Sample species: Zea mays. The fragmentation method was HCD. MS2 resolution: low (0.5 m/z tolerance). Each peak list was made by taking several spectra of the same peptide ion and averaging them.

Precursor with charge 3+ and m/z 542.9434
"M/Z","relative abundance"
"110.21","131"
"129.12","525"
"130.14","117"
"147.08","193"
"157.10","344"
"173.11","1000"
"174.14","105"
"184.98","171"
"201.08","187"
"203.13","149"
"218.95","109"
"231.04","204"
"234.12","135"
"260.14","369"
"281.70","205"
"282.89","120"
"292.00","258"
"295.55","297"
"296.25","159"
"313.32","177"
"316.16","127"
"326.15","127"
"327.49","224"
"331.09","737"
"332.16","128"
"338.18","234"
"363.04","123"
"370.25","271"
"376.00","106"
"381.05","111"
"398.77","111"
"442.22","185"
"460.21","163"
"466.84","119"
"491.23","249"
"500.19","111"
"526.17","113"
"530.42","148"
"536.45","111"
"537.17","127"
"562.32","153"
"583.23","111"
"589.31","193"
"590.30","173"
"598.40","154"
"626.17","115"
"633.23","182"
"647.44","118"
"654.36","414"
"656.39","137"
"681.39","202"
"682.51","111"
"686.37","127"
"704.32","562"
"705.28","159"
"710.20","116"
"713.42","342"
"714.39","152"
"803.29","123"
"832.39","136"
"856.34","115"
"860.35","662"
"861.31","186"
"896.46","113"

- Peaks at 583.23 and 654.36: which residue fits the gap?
  A gap of 71.13 fits alanine (A), residue mass 71.04.

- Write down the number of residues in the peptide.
  15 residues long.

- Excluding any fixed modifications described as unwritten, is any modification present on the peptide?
  Yes; oxidation on M5.

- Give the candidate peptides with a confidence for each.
  - KHAVM(+15.99)AIGVDEEPSK (99%)

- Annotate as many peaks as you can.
  y1 at 147.08, y2 at 234.12, y3 at 331.09, y4 at 460.21, y5 at 589.31, y6 at 704.32, y7 at 803.29, y8 at 860.35, y13^2+ at 681.39, b5 at 583.23, b6 at 654.36, y1-18 at 129.12, y4-18 at 442.22, p-18^3+ at 537.17, imm H at 110.21, y6 isotope at 705.28, y8 isotope at 861.31

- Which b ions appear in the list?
  b5 and b6.

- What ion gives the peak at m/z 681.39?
  m/z 681.39 corresponds to y13^2+, i.e. the last 13 residues (AVMAIGVDEEPSK), charge 2+.